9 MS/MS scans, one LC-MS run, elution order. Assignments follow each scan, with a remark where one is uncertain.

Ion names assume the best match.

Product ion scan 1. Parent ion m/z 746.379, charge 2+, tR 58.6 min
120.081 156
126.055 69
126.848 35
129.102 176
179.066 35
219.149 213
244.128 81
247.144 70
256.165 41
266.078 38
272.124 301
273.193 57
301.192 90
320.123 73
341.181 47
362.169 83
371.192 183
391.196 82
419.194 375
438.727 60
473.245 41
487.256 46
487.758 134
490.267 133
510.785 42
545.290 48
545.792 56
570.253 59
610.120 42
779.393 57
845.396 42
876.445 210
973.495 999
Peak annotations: {"y6": 779.393, "y7 +P": 876.445, "y7^2+": 438.727, "y8 +P": 973.495, "y8^2+": 487.256, "b2 +VF": 247.144, "b3 +D": 362.169, "b4 +G": 419.194, "y1-18": 129.102, "a2": 219.149, "a4": 391.196, "internal-DK": 244.128, "internal-DGV": 272.124, "internal-FDG": 320.123, "internal-PPPYD": 570.253, "imm. F": 120.081, "y8^2+ 13C": 487.758}
Suggested sequence: VFDGVPPPYDKEK at M+1
Assignment confidence: high, 99%
Intensity explained: 76%
Taxon: Nematostella vectensis

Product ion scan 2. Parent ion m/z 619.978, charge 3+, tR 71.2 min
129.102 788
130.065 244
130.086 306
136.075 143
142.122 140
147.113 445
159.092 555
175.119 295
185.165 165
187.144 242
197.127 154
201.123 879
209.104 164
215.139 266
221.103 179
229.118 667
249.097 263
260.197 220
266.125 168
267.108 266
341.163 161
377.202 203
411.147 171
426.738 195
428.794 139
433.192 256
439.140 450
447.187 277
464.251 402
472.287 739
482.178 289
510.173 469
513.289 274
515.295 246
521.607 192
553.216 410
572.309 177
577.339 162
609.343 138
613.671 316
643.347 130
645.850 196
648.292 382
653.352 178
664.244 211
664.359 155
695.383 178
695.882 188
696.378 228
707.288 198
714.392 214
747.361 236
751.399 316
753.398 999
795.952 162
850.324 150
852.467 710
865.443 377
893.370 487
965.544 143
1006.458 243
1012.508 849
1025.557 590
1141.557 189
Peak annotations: {"y1 +R": 175.119, "y4 +PSL": 472.287, "y5 +H": 609.343, "y6 +S": 696.378, "y7 +G": 753.398, "y7^2+": 377.202, "y8 +V": 852.467, "y8^2+": 426.738, "y9 +I": 965.544, "y12^2+ +PGW": 653.352, "b4": 482.178, "b5 +A": 553.216, "b7 +PG": 707.288, "b8 +W": 893.370, "b8^2+": 447.187, "b9 +I": 1006.458, "imm. W": 159.092}
Suggested sequence: (+26)-C(cam)GTHAPGWIVGSHPSLR
Assignment confidence: low, 50%

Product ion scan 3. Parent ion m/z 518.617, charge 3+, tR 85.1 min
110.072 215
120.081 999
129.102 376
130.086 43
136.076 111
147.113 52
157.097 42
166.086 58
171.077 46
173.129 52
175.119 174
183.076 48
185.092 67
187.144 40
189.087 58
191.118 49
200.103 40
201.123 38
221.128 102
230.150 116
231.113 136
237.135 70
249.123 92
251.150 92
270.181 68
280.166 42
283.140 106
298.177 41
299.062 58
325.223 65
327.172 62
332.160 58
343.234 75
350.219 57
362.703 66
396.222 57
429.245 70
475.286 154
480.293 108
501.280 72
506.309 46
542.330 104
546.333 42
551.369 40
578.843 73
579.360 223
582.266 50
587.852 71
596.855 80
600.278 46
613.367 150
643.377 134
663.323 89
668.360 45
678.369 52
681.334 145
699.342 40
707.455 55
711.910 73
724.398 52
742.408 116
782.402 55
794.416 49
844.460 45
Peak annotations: {"y1 +K": 147.113, "y4 +N(-nh3)GK": 429.245, "y5 +L": 542.330, "y6 +A": 613.367, "y7 +E": 742.408, "b5": 600.278, "b6 +V": 699.342, "y1-18": 129.102, "y1-17": 130.086, "y7-18": 724.398, "y7-18^2+": 362.703, "b5-18": 582.266, "b6-18": 681.334, "b7-18": 794.416, "a2": 249.123, "internal-N(-nh3)GK": 283.140, "internal-LN(-nh3)GK": 396.222, "imm. H": 110.072, "imm. F": 120.081}
Suggested sequence: EFVHSVIEALN(-nh3)GKK
Assignment confidence: medium, 65%

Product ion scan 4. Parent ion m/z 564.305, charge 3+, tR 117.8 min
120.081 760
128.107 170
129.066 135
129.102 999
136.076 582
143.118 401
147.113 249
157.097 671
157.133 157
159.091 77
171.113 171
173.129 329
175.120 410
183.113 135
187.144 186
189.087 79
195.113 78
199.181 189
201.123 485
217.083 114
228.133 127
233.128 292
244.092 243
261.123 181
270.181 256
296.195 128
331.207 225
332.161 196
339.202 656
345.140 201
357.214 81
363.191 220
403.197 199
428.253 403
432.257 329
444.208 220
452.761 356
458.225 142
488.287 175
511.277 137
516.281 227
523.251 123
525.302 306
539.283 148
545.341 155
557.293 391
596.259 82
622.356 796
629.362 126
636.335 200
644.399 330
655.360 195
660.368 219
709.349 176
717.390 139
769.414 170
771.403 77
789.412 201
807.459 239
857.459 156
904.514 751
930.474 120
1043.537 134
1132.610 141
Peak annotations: {"y1 +K": 147.113, "y6": 644.399, "y7 +Y": 807.459, "y8 +P": 904.514, "y8^2+": 452.761, "y10 +PM": 1132.610, "b2 +VT": 201.123, "b5 +GAD": 444.208, "b6 +I": 557.293, "y1-18": 129.102, "b2-18": 183.113, "b6-18": 539.283, "b7-18": 636.335, "a2": 173.129, "internal-GAD": 244.092, "internal-PYA": 332.161, "internal-TGAD": 345.140, "internal-PYAA": 403.197, "internal-PYAAL": 516.281, "internal-PYAALL": 629.362, "imm. Y": 136.076}
Suggested sequence: VTGADIPMPYAALLEK at M+2
Assignment confidence: fairly high, 90%
Intensity explained: 40%
Taxon: Nematostella vectensis

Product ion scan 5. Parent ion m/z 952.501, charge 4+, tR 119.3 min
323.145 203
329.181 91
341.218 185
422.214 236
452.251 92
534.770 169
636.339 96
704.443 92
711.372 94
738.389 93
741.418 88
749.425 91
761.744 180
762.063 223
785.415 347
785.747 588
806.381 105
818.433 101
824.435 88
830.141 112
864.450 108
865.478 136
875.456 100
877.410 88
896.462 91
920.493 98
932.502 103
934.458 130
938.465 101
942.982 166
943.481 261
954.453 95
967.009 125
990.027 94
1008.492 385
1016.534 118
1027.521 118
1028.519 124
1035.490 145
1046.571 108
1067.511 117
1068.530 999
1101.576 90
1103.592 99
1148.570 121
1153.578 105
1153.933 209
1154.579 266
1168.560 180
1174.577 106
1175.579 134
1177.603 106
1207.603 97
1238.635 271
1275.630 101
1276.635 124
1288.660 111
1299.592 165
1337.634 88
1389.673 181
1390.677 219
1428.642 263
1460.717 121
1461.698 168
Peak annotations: {"y7": 741.418, "y10 +PDD": 1068.530, "y10^2+": 534.770, "y12 +GI": 1238.635, "b3 +GHQ": 323.145, "b4 +V": 422.214, "b22^3+": 761.744, "b23^2+ +A": 1177.603, "b23^3+": 785.415, "b24^3+ +V": 818.433, "y9-17": 954.453, "internal-AVIG": 341.218, "b23^3+ 13C": 785.747}
Suggested sequence: GHQVPPAELEALLVSHPHIADAAVIGIPDDVAGELPR at M+3
Assignment confidence: low, 60%

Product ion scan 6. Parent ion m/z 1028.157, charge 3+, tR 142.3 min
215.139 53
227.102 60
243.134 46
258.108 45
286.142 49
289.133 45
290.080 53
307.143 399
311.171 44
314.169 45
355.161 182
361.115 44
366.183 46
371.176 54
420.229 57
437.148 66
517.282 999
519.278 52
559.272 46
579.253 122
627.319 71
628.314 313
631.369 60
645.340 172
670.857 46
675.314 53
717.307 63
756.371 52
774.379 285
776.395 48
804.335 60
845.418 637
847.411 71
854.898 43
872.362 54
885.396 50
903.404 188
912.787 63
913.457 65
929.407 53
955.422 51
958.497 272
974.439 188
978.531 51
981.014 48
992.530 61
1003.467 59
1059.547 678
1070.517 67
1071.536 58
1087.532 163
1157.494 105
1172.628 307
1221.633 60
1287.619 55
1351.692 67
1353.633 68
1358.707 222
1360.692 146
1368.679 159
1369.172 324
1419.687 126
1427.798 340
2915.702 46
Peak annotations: {"y2 +C(cam)K": 307.143, "y3 +I": 420.229, "y4 +P": 517.282, "y5 +Q": 645.340, "y6 +E": 774.379, "y7 +A": 845.418, "y8 +L": 958.497, "y9 +T": 1059.547, "y10 +L": 1172.628, "y11 +W": 1358.707, "y23^2+": 1369.172, "b6": 717.307, "b7 +S": 804.335, "b8 +V": 903.404, "b9 +A": 974.439, "b10 +L": 1087.532, "b12 +EA": 1287.619, "b16^2+": 955.422, "y2-18": 289.133, "y5-17": 628.314, "y6-18": 756.371, "y11-18^2+": 670.857, "b8-18": 885.396, "b10-17": 1070.517, "internal-LT": 215.139, "internal-LE": 243.134, "internal-EQ": 258.108, "internal-C(cam)E": 290.080, "internal-ALE": 314.169, "internal-EQP": 355.161, "internal-EAC(cam)": 361.115, "internal-PIC(cam)": 371.176, "internal-C(cam)EF": 437.148}
Suggested sequence: TQDKDESVALEAC(cam)EFWLTLAEQPIC(cam)K at M+1
Assignment confidence: high, 99%
Intensity explained: 72%

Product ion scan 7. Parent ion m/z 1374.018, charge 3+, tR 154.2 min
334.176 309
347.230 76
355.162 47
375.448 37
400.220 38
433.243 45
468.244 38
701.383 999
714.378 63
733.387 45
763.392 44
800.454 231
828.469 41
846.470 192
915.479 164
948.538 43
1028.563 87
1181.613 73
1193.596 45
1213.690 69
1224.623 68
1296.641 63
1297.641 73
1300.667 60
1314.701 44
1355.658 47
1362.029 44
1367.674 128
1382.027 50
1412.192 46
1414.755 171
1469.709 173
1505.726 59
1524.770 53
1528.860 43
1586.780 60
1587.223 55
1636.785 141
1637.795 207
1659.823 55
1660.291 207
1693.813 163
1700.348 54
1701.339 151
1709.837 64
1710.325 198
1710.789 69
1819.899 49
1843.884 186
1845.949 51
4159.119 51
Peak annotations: {"y3 +LSK": 347.230, "y6 +PEQ": 701.383, "y7 +V": 800.454, "y8 +D": 915.479, "y9 +L": 1028.563, "y11 +GK": 1213.690, "y13 +NS": 1414.755, "y21^2+": 1224.623, "y23^2+ +DF": 1355.658, "y24^2+ +I": 1412.192, "y25^2+ +D": 1469.709, "y27^2+ +YA": 1586.780, "y29^2+ +IT": 1693.813, "y32^2+ +GDK": 1843.884, "b3 +GYL": 334.176, "b4 +V": 433.243, "b7 +GDK": 733.387, "b8 +I": 846.470, "b11 +TYA": 1181.613, "b12 +D": 1296.641, "b14 +ID": 1524.770, "b29^2+": 1660.291, "b30^2+ +V": 1709.837, "b8-18": 828.469, "b30-17^2+": 1701.339, "precursor-18^3+": 1367.674, "internal-PEQ": 355.162, "internal-VGDK": 400.220, "internal-PEQL": 468.244, "b12 13C": 1297.641, "b30^2+ 13C": 1710.325}
Suggested sequence: GYLVGDKITYADIDFFC(cam)FFN(deam)GFINSGKLDVPEQLSK at M+1
Assignment confidence: fairly high, 85%
Intensity explained: 77%
Taxon: Nematostella vectensis

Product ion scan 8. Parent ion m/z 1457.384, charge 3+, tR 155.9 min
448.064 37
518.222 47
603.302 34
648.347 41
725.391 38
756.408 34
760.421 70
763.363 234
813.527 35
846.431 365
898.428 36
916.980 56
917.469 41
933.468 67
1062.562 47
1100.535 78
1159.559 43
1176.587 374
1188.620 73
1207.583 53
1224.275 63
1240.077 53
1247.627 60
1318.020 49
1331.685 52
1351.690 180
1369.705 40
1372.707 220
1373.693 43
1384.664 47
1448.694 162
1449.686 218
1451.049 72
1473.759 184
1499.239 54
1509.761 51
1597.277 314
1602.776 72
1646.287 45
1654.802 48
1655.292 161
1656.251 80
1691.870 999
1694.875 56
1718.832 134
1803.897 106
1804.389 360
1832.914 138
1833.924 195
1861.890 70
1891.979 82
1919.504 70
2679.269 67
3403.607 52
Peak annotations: {"y6": 760.421, "y9 +WLE": 1188.620, "y10 +Y": 1351.690, "y13 +PKD": 1691.870, "y13^2+": 846.431, "y15 +SI": 1891.979, "y23^2+": 1448.694, "y24^2+ +T": 1499.239, "y26^2+ +PV": 1597.277, "y27^2+ +D": 1654.802, "y28^2+ +K": 1718.832, "y30^2+ +GL": 1803.897, "b6": 648.347, "b7 +D": 763.363, "b9 +GL": 933.468, "b11 +KD": 1176.587, "b13 +PV": 1372.707, "b14 +T": 1473.759, "b20^2+": 1100.535, "y11-17": 1449.686, "y27-17^2+": 1646.287, "b5-17": 518.222, "b11-17": 1159.559, "precursor-18^3+": 1451.049, "y27^2+ 13C": 1655.292, "y30^2+ 13C": 1804.389}
Suggested sequence: YGSLNLDGLKDPVTPEAWNEMFSIPKDYWLEELTELR at M+1
Assignment confidence: fairly high, 90%
Intensity explained: 74%
Taxon: Nematostella vectensis

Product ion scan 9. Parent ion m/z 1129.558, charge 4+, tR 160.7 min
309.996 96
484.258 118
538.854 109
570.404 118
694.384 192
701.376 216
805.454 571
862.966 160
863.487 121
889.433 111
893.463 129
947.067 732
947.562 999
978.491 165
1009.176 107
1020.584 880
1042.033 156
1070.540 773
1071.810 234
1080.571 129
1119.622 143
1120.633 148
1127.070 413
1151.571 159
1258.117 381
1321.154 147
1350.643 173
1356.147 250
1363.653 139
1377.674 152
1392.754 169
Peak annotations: {"y4": 484.258, "y6 +PL": 694.384, "y9 +PTK": 1020.584, "y14^2+": 805.454, "y15^2+ +D": 862.966, "y18^2+ +QDD": 1042.033, "y19^2+ +G": 1070.540, "y20^2+ +L": 1127.070, "y23^2+ +WTC(cam)": 1350.643, "b10": 1151.571}
Suggested sequence: ILAEC(cam)TFTSKLLYC(cam)LWTC(cam)LGQDDDPFFVVPTKPLPPDR at M+2
Assignment confidence: fairly high, 90%
Intensity explained: 43%

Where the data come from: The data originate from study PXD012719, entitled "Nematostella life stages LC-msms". Organism: Nematostella vectensis. Enzyme used for proteolysis: trypsin. Spectra were acquired by HCD fragmentation; the instrument was Q Exactive.